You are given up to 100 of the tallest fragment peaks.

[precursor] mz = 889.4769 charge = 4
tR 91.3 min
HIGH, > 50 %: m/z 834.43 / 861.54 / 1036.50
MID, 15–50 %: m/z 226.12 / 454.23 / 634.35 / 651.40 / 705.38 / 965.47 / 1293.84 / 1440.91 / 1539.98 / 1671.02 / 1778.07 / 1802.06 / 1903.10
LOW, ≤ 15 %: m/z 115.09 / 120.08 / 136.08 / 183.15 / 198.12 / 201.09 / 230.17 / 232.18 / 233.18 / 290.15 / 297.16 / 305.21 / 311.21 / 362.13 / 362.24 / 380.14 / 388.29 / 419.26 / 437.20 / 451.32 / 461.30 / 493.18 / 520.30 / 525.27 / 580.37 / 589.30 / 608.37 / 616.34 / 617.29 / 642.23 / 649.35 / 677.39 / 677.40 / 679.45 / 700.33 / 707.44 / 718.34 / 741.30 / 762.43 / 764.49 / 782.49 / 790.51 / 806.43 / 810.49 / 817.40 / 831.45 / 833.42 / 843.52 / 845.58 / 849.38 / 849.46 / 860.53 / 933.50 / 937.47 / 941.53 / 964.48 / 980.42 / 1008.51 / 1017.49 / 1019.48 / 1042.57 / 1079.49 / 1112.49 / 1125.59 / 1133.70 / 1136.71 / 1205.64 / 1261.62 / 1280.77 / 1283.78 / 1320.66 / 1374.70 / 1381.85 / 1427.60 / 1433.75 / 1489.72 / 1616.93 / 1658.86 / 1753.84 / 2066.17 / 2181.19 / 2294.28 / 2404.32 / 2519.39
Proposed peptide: [TMTpro]-GGTNAEMAPQIDYTMMVFK[TMTpro]PIAEK[TMTpro]
P(correct): 0.99
Alternative assignments: n/a
Mods: a TMTpro tag on the N-terminus, a TMTpro tag on K19 and a TMTpro tag on K24
Theoretical neutral mass: 3553.8805 Da
Error: -0.6 ppm
Explained intensity: 79%
Bond coverage: 21 of 23
From protein: RNA 3'-terminal phosphate cyclase (Rtca, A0A8I6AF49)
Position in protein: 123-146
Taxon: Rattus norvegicus
Neutral mass: 3553.878 Da
Order not shown by the fragments: P9-Q10, A22-E23
Annotation: [(451.32, "y1"), (651.40, "y3"), (764.49, "y4"), (861.54, "y5"), (1293.84, "y6"), (1440.91, "y7"), (1539.98, "y8"), (1671.02, "y9"), (1802.06, "y10"), (1903.10, "y11"), (2066.17, "y12"), (2181.19, "y13"), (2294.28, "y14"), (2519.39, "y16"), (362.24, "b1"), (419.26, "b2"), (520.30, "b3"), (634.35, "b4"), (705.38, "b5"), (834.43, "b6"), (965.47, "b7"), (1036.50, "b8"), (1261.62, "b10"), (1374.70, "b11"), (1489.72, "b12"), (1753.84, "b14"), (843.52, "y5-H2O"), (2404.32, "y15-H2O"), (616.34, "b4-H2O"), (817.40, "b6-NH3"), (1019.48, "b8-NH3"), (677.39, "a5"), (806.43, "a6"), (937.47, "a7"), (1008.51, "a8"), (198.12, "int(PQ-CO)"), (201.09, "int(AE)"), (226.12, "int(PQ)"), (297.16, "int(APQ)"), (362.13, "int(DYT-H2O)"), (380.14, "int(DYT)"), (454.23, "int(PQID)"), (617.29, "int(PQIDY)"), (679.45, "int(VFK[TMTpro])"), (718.34, "int(PQIDYT)"), (790.51, "int(FK[TMTpro]PI)"), (810.49, "int(MVFK[TMTpro])"), (120.08, "imm(F)"), (136.08, "imm(Y)"), (305.21, "intact tag")]

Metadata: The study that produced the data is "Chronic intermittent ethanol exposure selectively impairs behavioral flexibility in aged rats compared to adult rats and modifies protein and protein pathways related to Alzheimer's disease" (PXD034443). Source organism: Rattus norvegicus. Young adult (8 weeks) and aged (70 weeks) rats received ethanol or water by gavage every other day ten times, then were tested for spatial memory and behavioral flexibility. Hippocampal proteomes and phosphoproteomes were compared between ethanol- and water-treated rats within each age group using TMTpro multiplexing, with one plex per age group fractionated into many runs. Conditions of this sample: material: hippocampus; time: aged (70 weeks old at start); tmt mix: ethanol gavage and water gavage rats; fraction: 10. Protease for the digest: trypsin. Data were collected on Q Exactive HF.